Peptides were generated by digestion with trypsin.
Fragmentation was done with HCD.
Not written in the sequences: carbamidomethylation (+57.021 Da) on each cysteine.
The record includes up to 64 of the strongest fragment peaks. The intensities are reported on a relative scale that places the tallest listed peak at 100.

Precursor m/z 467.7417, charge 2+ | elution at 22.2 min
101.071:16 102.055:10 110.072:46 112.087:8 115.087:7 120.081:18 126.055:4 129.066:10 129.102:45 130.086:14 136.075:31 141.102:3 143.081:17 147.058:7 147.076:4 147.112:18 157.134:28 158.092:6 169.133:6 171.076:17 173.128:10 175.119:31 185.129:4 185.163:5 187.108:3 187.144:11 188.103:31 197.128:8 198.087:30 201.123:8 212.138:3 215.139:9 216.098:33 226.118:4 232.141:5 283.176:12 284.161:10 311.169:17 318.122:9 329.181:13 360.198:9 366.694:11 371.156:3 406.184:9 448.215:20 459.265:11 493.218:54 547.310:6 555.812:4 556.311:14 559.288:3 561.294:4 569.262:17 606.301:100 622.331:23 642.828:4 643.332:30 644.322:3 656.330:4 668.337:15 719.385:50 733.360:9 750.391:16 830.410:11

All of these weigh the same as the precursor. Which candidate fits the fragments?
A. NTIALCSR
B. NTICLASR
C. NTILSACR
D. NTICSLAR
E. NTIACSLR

Option C: NTILSACR.

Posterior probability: 0.99
Ion assignments: 175.12 -> y1, 406.18 -> y3, 493.22 -> y4, 606.30 -> y5, 719.39 -> y6, 360.20 -> y6++, 216.10 -> b2, 329.18 -> b3, 158.09 -> y1-NH3, 318.12 -> y2-NH3, 198.09 -> b2-H2O, 311.17 -> b3-H2O, 188.10 -> a2, 112.09 -> imm. R-NH3